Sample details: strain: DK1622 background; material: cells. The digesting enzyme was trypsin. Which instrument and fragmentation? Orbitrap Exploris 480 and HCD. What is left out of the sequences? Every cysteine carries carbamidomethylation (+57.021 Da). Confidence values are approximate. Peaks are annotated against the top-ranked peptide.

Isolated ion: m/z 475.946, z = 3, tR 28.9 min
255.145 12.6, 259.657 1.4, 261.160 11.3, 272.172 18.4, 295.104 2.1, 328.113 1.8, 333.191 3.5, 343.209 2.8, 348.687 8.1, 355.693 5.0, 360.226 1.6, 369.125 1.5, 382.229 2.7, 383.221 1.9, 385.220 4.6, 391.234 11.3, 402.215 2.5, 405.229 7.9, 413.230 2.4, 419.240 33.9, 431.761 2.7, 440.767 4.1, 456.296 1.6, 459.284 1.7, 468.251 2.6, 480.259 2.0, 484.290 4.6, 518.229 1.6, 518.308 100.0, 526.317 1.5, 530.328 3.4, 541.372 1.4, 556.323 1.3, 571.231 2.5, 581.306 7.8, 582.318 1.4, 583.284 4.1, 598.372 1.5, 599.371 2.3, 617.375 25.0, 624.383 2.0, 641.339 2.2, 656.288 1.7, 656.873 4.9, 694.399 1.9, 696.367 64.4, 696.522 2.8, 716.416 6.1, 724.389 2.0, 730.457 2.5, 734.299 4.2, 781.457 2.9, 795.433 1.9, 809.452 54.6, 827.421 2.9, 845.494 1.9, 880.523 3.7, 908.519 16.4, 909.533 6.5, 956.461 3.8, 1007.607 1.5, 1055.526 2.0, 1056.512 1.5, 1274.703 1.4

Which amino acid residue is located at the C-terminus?
Arginine, i.e. R.

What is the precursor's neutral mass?
Subtract 1.00728 from the m/z and multiply the result by 3: 1424.816 Da.

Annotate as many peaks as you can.
272.172 y2 +PR, 419.240 y3 +F, 518.308 y4 +V, 259.657 y4^2+, 617.375 y5 +V, 730.457 y6 +L, 845.494 y7 +D, 656.873 y11^2+, 385.220 b3 +LDR, 484.290 b4 +V, 696.367 b6 +PD, 348.687 b6^2+, 809.452 b7 +L, 405.229 b7^2+, 908.519 b8 +V, 255.145 y2-NH3, 402.215 y3-NH3, 456.296 a4, 781.457 a7, 880.523 a8

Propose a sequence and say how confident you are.
1. LDRVPDLVVFPR (confidence 99%)